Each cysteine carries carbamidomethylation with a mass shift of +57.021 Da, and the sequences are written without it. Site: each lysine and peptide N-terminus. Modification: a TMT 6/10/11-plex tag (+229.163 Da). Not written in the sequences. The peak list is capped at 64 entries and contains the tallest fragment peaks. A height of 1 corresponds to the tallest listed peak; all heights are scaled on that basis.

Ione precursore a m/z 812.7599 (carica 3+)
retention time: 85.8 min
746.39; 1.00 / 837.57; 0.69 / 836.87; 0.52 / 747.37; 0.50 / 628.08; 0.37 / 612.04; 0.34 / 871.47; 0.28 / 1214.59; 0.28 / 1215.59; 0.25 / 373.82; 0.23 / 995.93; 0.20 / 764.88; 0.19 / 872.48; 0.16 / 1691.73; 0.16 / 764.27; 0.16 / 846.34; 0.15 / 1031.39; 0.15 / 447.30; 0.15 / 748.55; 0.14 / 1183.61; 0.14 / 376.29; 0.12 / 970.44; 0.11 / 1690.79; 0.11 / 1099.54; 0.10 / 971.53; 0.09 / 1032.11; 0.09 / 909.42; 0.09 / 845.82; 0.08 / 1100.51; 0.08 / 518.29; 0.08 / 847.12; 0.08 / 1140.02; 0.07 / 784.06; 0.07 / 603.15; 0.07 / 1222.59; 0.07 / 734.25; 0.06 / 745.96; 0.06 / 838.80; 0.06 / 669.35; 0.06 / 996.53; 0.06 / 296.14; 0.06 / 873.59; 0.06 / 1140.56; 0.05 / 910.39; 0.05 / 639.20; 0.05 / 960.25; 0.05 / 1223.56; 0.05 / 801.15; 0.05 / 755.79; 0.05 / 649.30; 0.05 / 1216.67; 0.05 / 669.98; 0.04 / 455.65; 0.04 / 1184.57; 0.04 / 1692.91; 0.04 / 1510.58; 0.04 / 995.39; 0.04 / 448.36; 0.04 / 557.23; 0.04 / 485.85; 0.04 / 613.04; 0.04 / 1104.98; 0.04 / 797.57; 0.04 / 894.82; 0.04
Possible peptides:
1) VEVAGWVEDPDTYPMAAK, probability 99%
Formula: C105[13C]8H172N22[15N]2O33S; Calculated monoisotopic mass: 2435.2448 Da; Matched intensity: 63%; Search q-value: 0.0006; Observed mass: 2435.258 Da; Order taken from the database: V1-V3, A4-W6, P10-T12
Annotation:
746.39; 1.00 [y5] / 837.57; 0.69 [unassigned] / 836.87; 0.52 [b13-H2O++] / 747.37; 0.50 [y5 13C] / 628.08; 0.37 [unassigned] / 612.04; 0.34 [y9++] / 871.47; 0.28 [b6] / 1214.59; 0.28 [b9] / 1215.59; 0.25 [b9 13C] / 373.82; 0.23 [y5++] / 995.93; 0.20 [b16++] / 764.88; 0.19 [unassigned] / 872.48; 0.16 [b6 13C] / 1691.73; 0.16 [unassigned] / 764.27; 0.16 [b12++] / 846.34; 0.15 [b13++] / 1031.39; 0.15 [b17++] / 447.30; 0.15 [y2] / 748.55; 0.14 [unassigned] / 1183.61; 0.14 [unassigned] / 376.29; 0.12 [y1] / 970.44; 0.11 [b7] / 1690.79; 0.11 [b13] / 1099.54; 0.10 [b8] / 971.53; 0.09 [b7 13C] / 1032.11; 0.09 [unassigned] / 909.42; 0.09 [y6] / 845.82; 0.08 [unassigned] / 1100.51; 0.08 [b8 13C] / 518.29; 0.08 [y3] / 847.12; 0.08 [unassigned] / 1140.02; 0.07 [unassigned] / 784.06; 0.07 [unassigned] / 603.15; 0.07 [unassigned] / 1222.59; 0.07 [y9] / 734.25; 0.06 [unassigned] / 745.96; 0.06 [unassigned] / 838.80; 0.06 [unassigned] / 669.35; 0.06 [y10++] / 996.53; 0.06 [unassigned] / 296.14; 0.06 [unassigned] / 873.59; 0.06 [unassigned] / 1140.56; 0.05 [unassigned] / 910.39; 0.05 [y6 13C] / 639.20; 0.05 [unassigned] / 960.25; 0.05 [unassigned] / 1223.56; 0.05 [y9 13C] / 801.15; 0.05 [unassigned] / 755.79; 0.05 [unassigned] / 649.30; 0.05 [y4] / 1216.67; 0.05 [unassigned] / 669.98; 0.04 [unassigned] / 455.65; 0.04 [unassigned] / 1184.57; 0.04 [unassigned] / 1692.91; 0.04 [unassigned] / 1510.58; 0.04 [unassigned] / 995.39; 0.04 [unassigned] / 448.36; 0.04 [y2 13C] / 557.23; 0.04 [b3] / 485.85; 0.04 [unassigned] / 613.04; 0.04 [unassigned] / 1104.98; 0.04 [unassigned] / 797.57; 0.04 [unassigned] / 894.82; 0.04 [unassigned]

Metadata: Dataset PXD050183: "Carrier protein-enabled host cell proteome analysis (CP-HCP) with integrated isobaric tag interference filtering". The biological material was derived from Escherichia coli. Sample conditions: strain: DH5-alpha; material: cell lysate digest; medium: LB broth. Protease used: trypsin. For these measurements the instrument was Orbitrap Fusion and fragmentation was done by CID. Fragment m/z values are accurate only to about 0.5.